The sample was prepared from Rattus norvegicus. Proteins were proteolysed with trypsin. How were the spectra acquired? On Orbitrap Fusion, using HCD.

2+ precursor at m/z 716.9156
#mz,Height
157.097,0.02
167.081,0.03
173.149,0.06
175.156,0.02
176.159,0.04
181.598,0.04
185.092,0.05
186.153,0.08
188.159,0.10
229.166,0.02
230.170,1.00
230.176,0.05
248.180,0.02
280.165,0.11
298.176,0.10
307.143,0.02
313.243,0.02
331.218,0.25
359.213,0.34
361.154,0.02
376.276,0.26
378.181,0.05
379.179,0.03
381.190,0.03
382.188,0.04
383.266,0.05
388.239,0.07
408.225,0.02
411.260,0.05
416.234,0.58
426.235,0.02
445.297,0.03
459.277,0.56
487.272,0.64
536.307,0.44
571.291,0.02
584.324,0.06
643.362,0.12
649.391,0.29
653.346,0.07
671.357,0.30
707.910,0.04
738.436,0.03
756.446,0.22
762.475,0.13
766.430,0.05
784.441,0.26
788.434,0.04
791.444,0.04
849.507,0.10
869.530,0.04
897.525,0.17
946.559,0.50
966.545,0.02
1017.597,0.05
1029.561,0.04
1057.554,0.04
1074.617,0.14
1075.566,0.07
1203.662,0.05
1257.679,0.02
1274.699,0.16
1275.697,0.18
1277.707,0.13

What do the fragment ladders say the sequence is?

For the precursor at m/z 716.9156 in charge state 2+, the neutral mass is 1431.817 Da.

y-ion ladder, read starting at the C-terminus, from H2O plus a proton (19.018):
y1 376.276: +357.258 = K(+229.16)
y2 536.307: +160.031 = C(+57.02)
y3 649.391: +113.084 = L/I
y4 762.475: +113.084 = L/I
y5 849.507: +87.032 = S
y6 946.559: +97.052 = P
y7 1017.597: +71.038 = A
y8 1074.617: +57.020 = G
From: last y ion; to: whole peptide (MH+); difference: 358.21 = E with the terminal +229.16

b-ion series, N-terminus onward, starting at 1.007 (a proton):
b1 359.213: +358.206 = E with the terminal +229.16
b2 416.234: +57.021 = G
b3 487.272: +71.038 = A
b4 584.324: +97.052 = P
b5 671.357: +87.033 = S
b6 784.441: +113.084 = L/I
b7 897.525: +113.084 = L/I
b8 1057.554: +160.029 = C(+57.02)
Final b -> MH+ less water: 357.26 = K(+229.16)

The matched peptide reads [TMT6plex]-EGAPSLLC[Carbamidomethyl]K[TMT6plex] and has a calculated mass of 1431.816 Da. Caveat: nothing in these steps tells L from I.

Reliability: very high
Assigned peaks:
int. PS-CO	157.097
int. PS-H2O	167.081
int. PS	185.092
tag ion	230.170
int. PSL-H2O	280.165
int. PSL	298.176
a(1)	331.218
b(1)	359.213
y(1)	376.276
a(2)	388.239
int. PSLL	411.260
b(2)	416.234
a(3)	459.277
b(3)	487.272
y(2)	536.307
int. PSLLC[Carbamidomethyl]	571.291
b(4)	584.324
a(5)	643.362
y(3)	649.391
b(5)-H2O	653.346
b(5)	671.357
prec-H2O++	707.910
a(6)	756.446
y(4)	762.475
b(6)-H2O	766.430
b(6)	784.441
y(5)	849.507
a(7)	869.530
b(7)	897.525
y(6)	946.559
y(7)	1017.597
a(8)	1029.561
b(8)	1057.554
y(8)	1074.617